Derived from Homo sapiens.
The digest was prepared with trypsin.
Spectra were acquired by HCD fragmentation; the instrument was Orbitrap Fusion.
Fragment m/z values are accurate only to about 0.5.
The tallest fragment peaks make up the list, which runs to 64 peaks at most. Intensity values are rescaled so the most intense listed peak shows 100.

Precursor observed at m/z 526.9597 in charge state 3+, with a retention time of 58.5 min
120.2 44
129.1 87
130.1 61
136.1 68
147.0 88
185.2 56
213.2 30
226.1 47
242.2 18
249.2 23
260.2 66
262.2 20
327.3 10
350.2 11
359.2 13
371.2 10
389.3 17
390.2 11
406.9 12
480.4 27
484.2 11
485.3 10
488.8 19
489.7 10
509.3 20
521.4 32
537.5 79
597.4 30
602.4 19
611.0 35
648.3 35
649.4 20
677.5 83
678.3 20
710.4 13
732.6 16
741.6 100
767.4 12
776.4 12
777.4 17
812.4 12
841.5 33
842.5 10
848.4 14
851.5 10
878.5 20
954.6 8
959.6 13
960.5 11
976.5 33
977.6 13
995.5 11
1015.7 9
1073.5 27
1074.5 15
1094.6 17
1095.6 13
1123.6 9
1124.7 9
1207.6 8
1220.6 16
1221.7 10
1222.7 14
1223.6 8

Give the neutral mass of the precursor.
First m/z − 1.00728, then × 3: 1577.857 Da.

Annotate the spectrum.
| m/z | ion |
|---|---|
| 120.2 | Imm-F |
| 129.1 | y(1)-H2O |
| 147.0 | y(1) |
| 226.1 | b(2) |
| 242.2 | y(2)-H2O |
| 260.2 | y(2) |
| 327.3 | b(3) |
| 350.2 | b(6)++ |
| 359.2 | y(3) |
| 389.3 | y(9)+++ |
| 406.9 | b(7)++ |
| 480.4 | b(8)++ |
| 521.4 | p-H2O+++ |
| 537.5 | b(9)++ |
| 611.0 | b(10)++ |
| 677.5 | y(11)++ |
| 732.6 | y(12)-H2O++ |
| 741.6 | y(12)++ |
| 767.4 | y(6) |
| 812.4 | b(7) |
| 959.6 | b(8) |
| 1073.5 | b(9) |
| 1074.5 | b(9) M+1 |
| 1220.6 | b(10) |
| 1221.7 | b(10) M+1 |

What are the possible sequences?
{"PQTSREIFNFVLK": "99%"}

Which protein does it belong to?
DNA-dependent protein kinase catalytic subunit (PRKDC, P78527), residues 242 to 254.

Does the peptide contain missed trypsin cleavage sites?
Yes; the enzyme missed 1, after R5.